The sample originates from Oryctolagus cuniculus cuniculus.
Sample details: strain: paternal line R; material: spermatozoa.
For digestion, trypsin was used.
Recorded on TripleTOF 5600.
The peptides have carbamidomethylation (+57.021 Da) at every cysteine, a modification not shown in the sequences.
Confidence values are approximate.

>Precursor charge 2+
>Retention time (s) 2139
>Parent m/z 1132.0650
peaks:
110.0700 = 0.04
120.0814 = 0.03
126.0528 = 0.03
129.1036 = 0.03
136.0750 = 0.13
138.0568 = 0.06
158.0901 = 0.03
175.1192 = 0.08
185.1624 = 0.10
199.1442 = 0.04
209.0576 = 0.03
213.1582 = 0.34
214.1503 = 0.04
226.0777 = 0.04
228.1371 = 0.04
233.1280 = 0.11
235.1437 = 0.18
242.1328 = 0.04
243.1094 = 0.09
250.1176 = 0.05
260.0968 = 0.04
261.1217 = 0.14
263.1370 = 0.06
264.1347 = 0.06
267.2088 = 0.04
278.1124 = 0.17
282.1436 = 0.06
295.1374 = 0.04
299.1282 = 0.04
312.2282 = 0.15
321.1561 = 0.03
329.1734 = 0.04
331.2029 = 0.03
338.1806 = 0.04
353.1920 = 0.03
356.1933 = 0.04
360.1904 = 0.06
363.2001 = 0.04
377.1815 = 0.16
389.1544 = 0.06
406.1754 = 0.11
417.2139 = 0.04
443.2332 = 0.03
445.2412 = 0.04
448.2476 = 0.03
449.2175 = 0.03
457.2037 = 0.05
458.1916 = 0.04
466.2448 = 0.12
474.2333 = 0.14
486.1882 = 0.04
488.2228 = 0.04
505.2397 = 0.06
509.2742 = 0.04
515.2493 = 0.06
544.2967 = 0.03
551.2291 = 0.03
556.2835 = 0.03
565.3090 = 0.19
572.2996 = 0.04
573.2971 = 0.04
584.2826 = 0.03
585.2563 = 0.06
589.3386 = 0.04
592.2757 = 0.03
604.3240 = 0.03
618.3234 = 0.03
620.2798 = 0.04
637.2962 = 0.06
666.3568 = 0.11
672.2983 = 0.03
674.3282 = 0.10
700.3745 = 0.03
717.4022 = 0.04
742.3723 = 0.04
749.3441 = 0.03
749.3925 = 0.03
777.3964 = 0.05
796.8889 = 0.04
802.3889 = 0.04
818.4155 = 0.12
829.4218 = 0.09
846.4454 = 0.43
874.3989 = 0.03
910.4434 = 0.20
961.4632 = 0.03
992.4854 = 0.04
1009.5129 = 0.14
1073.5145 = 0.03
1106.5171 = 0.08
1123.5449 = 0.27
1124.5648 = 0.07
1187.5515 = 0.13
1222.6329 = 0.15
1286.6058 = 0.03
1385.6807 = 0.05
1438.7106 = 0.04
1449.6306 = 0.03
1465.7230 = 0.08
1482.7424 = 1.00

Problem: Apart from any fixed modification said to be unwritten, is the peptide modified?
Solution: Yes; oxidation on M13.

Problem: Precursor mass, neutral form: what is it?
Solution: First m/z − 1.00728, then × 2: 2262.115 Da.

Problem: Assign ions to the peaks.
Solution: y1 at 175.12; y2 at 338.18; y3 at 466.24; y4 at 565.31; y5 at 666.36; y7 at 910.44; y8 at 1073.51; y9 at 1187.55; y10 at 1286.61; b2 at 213.16; b3 at 312.23; b5 at 589.34; b6 at 717.40; y1-NH3 at 158.09; y2-NH3 at 321.16; y3-NH3 at 449.22; y6-CH4SO at 749.39; y7-CH4SO at 846.45; y8-CH4SO at 1009.51; y11-CH4SO at 1385.68; y12-CH4SO at 1482.74; b5-NH3 at 572.30; b6-NH3 at 700.37; a2 at 185.16; precursor-NH3 2+ at 1123.54; internal PYV at 360.19; internal VYN at 377.18; internal YNQ at 406.18; internal PYVN at 474.23; internal VYNQ at 505.24; internal PYVNY at 637.30; Imm-Y at 136.08

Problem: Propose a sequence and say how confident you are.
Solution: IVVYNQPYVNYPM(ox)TVQYR
Confidence: very high

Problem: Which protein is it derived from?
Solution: Carboxypeptidase Q (CPQ, G1T7A8), residues 170 to 187.

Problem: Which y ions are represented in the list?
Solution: y1, y2, y3, y4, y5, y7, y8, y9 and y10.